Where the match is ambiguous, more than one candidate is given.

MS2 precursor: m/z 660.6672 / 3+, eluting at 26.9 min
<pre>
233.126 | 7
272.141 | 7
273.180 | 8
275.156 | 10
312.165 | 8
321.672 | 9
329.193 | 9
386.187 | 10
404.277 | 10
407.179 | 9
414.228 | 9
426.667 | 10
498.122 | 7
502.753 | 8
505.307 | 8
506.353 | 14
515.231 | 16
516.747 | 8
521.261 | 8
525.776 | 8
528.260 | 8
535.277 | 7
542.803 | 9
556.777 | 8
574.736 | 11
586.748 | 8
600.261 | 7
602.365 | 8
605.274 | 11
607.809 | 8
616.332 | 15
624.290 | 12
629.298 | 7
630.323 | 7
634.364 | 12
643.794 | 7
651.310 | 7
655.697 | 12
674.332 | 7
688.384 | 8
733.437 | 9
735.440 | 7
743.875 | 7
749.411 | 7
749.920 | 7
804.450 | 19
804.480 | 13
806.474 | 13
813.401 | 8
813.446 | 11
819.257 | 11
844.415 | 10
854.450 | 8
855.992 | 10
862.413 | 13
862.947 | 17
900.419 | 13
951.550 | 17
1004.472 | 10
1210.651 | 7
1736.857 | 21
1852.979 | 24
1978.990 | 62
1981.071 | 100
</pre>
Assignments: 386.187 is b7 2+; 505.307 is y4; 515.231 is b9 2+; 616.332 is y5-H2O; 624.290 is b11 2+; 629.298 is b5; 634.364 is y5; 733.437 is y6; 804.450 is y7; 862.413 is y15 2+; 900.419 is b8; 951.550 is y8
Sequence: AK[Carbamidomethyl]DEQAAEEFAVETTKR
Conf.: unlikely
Runners-up: [Carbamidomethyl]-AKDEQAAEEFAVETTKR, unlikely

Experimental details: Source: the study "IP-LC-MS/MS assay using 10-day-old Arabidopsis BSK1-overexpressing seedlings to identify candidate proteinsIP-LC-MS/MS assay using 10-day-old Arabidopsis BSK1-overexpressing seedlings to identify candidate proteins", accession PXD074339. Organism of origin: Arabidopsis thaliana. The protease here was trypsin. The measurements used timsTOF Pro as the mass spectrometer and CID for fragmentation.